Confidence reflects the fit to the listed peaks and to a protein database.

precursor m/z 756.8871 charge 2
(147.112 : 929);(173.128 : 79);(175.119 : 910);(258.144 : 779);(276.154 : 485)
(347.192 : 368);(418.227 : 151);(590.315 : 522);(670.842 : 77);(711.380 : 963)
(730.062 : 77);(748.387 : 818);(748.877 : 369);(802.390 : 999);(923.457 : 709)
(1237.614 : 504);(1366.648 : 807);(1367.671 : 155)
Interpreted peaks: 147.11 y1; 258.14 y2-H2O; 276.15 y2; 347.19 y3; 418.23 y4; 590.32 y6; 670.84 y13++; 711.38 b7; 802.39 y8; 923.46 b9; 1237.61 b13; 1366.65 b14
Hits:
1. TAGPLRDPDTAAAEK, probability 99%
PTMs: none
Theoretical neutral mass: 1511.7580 Da
Precursor error: +1.1 ppm
Intensity explained: 75%
Bonds covered: 7 of 14
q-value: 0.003
Neutral mass: 1511.760 Da
Order not fixed by the main ion series: T1-A2, G3-D7, P8-D9, T10-A11

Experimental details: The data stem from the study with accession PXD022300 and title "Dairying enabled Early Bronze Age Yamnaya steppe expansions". Conditions of this sample: organism: Homo sapiens; material: dental calculus (ancient). Enzymatic digestion was performed using trypsin. These spectra were measured on Q Exactive HF.